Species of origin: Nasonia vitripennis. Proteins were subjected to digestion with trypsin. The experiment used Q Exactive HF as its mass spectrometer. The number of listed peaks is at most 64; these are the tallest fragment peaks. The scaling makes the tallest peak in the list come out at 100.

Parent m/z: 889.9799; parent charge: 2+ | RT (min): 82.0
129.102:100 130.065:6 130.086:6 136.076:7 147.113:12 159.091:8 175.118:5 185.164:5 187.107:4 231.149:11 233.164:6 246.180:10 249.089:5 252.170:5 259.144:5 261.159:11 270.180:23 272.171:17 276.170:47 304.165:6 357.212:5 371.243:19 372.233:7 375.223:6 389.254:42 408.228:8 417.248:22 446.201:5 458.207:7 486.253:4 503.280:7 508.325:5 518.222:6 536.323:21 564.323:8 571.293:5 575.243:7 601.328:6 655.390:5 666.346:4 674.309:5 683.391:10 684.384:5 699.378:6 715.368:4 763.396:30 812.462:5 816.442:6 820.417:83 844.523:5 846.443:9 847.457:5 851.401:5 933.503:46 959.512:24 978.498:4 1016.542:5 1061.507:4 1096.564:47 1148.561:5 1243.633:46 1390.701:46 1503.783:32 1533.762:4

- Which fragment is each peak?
  y(1) at 147.113, y(2) at 246.180, y(3) at 375.223, y(4) at 503.280, y(5) at 666.346, y(6) at 763.396, y(7) at 820.417, y(8) at 933.503, y(9) at 1096.564, y(10) at 1243.633, y(11) at 1390.701, y(12) at 1503.783, y(13)++ at 816.442, b(2) at 276.170, b(3) at 389.254, b(4) at 536.323, b(5) at 683.391, b(12) at 1533.762, y(1)-H2O at 129.102, y(1)-NH3 at 130.086, y(3)-H2O at 357.212, y(4)-NH3 at 486.253, b(2)-NH3 at 259.144, b(3)-H2O at 371.243, a(4) at 508.325, a(5) at 655.390, int LF-CO at 233.164, int LF at 261.159, int LFF at 408.228, int GPYQ at 446.201, int FFY at 458.207, int PYQE at 518.222, int LFFY at 571.293, Y immonium at 136.076

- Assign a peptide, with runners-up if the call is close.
  FKLFFYLGPYQEVK, probability 99%